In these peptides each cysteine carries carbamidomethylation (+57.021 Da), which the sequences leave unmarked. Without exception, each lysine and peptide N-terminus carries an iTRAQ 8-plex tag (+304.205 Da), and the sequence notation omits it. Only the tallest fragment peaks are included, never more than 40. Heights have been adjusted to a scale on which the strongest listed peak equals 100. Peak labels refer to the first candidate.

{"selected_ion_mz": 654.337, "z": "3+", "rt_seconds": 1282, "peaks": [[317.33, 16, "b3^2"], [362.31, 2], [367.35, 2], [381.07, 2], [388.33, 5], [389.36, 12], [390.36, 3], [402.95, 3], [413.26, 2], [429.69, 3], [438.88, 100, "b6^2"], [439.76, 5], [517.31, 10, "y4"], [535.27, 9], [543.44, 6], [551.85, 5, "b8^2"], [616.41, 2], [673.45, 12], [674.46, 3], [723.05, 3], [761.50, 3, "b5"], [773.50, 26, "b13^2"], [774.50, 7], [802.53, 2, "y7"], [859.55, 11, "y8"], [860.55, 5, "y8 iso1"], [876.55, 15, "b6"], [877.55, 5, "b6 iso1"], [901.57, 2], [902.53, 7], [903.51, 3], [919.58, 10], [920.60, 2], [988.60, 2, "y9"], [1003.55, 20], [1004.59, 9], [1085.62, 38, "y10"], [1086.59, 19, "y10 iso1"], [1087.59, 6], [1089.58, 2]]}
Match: RGDGADPEGEGVTLQR
Reliability: 99%
PTMs: only the fixed ones | Elemental formula: C73[13C]7H133N26[15N]O30 | Explained intensity: 64% | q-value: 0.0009 | Protein match: Large neutral amino acids transporter small subunit 1 (Slc7a5, Q63016) | Protein positions: 34-49 | Stretches of unproven order: R1-D3, G4-A5, E10-V12, L14-R16

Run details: Taxon: Rattus rattus. The sample: material: INS-1E insulinoma cells; strain: INS-1E. Digest: trypsin. How were the spectra acquired? On LTQ Orbitrap Velos, using CID. Fragment m/z values are accurate only to about 0.5.